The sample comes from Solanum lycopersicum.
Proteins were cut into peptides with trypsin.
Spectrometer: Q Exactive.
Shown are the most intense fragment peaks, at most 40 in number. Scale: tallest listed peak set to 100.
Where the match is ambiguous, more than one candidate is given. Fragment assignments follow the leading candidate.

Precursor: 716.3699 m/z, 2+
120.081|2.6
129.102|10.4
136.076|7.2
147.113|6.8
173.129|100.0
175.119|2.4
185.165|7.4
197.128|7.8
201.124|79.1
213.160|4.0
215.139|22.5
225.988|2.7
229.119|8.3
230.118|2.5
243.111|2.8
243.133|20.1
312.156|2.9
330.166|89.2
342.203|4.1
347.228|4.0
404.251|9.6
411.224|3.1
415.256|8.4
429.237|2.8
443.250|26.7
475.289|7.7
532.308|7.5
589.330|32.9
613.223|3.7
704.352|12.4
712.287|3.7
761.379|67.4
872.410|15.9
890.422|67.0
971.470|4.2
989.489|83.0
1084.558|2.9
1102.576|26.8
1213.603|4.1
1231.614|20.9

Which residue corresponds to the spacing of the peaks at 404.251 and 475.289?
For a gap of 71.038, the match is alanine (A), with residue mass 71.037.

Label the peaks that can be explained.
173.129	a_2+
330.166	b_3+
989.489	y_11+
201.124	b_2+
761.379	y_9+
890.422	y_10+
589.330	y_7+
1102.576	y_12+
443.250	b_4+
215.139	int(IE-CO)
1231.614	y_13+
243.133	int(IE)
872.410	y_10-H2O+
704.352	y_8+
129.102	y_1-H2O+
404.251	y_4+
415.256	a_4+
229.119	int(VE)
475.289	y_5+
532.308	y_6+
185.165	int(IV-CO)
147.113	y_1+
971.470	y_11-H2O+
342.203	int(EIV)
1213.603	y_13-H2O+
347.228	y_3+
213.160	int(IV)
1084.558	y_12-H2O+
312.156	b_3-H2O+
243.111	int(GGAG)

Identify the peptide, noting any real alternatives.
SIEIVEGDGGAGSIK
Certainty: confident, 99%

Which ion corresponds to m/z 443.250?
Ion b_4+ is the peak at m/z 443.250: the first 4 residues (SIEI), charge 1+.

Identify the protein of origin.
Bet v I/Major latex protein domain-containing protein (A0A3Q7I9H4), residues 158 to 172 (other genes whose proteins hold it: 1).

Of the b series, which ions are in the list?
b2, b3 and b4.

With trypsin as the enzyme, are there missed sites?
No.